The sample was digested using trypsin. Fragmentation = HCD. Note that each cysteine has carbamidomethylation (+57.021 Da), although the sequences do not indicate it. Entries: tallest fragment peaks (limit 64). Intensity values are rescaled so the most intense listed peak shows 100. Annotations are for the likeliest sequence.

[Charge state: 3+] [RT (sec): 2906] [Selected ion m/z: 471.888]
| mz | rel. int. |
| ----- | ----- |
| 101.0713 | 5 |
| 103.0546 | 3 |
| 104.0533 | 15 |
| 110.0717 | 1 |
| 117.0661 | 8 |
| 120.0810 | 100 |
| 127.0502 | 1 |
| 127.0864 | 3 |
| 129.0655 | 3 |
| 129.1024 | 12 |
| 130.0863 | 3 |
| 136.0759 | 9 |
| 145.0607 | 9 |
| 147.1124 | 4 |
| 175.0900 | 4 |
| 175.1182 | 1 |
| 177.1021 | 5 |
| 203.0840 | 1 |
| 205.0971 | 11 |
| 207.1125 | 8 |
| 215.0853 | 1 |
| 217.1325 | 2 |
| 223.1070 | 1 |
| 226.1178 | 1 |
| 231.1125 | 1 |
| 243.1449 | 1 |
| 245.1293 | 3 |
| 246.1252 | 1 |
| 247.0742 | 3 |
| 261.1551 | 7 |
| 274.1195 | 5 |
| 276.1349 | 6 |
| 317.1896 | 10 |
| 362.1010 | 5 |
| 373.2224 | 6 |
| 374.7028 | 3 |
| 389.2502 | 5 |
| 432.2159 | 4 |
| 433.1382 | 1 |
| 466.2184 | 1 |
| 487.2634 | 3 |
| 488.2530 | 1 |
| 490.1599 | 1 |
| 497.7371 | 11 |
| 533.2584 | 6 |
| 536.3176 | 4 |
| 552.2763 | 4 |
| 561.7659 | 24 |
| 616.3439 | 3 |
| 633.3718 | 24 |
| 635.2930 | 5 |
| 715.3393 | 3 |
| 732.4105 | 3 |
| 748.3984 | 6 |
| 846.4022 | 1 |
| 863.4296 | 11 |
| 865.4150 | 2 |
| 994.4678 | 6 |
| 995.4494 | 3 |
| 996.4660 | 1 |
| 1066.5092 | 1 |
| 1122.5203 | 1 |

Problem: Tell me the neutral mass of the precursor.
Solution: Subtract 1.00728 from the m/z and multiply the result by 3: 1412.642 Da.

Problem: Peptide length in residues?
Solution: Length: 13 residues.

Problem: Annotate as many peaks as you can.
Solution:
y1 +K	147.1124
y2 +N	261.1551
y3 +K	389.2502
y4 +F	536.3176
y5 +P	633.3718
y5(2+)	317.1896
y6 +D	748.3984
y6(2+)	374.7028
y7 +D	863.4296
y7(2+)	432.2159
y8 +M	994.4678
y8(2+)	497.7371
y9(2+) +A	533.2584
y10 +G	1122.5203
y10(2+)	561.7659
y11(2+) +F	635.2930
b2 +GS	145.0607
y1-H2O	129.1024
y1-NH3	130.0863
y2-H2O	243.1449
y5-NH3	616.3439
y7-NH3	846.4022
b2-H2O	127.0502
b3-H2O	274.1195
a2	117.0661
internal GA-CO	101.0713
internal GA	129.0655
internal AM-CO	175.0900
internal FG-CO	177.1021
internal AM	203.0840
internal FG	205.0971
internal PF-CO	217.1325
internal PF	245.1293
internal MD	247.0742
internal FGA	276.1349
internal MDD	362.1010
internal PFK	373.2224
internal AMDD	433.1382
internal PFKN	487.2634
internal DPFK	488.2530
imm. M	104.0533
imm. F	120.0810

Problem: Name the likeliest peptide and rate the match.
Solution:
#1 GSFGAMDDPFKNK - 99%

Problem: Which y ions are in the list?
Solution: y1, y2, y3, y4, y5, y6, y7, y8, y9, y10 and y11.

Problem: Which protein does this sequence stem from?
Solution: Epidermal growth factor receptor substrate 15-like 1 (EPS15L1, Q9UBC2), residues 592 to 604.

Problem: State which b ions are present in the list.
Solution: b2.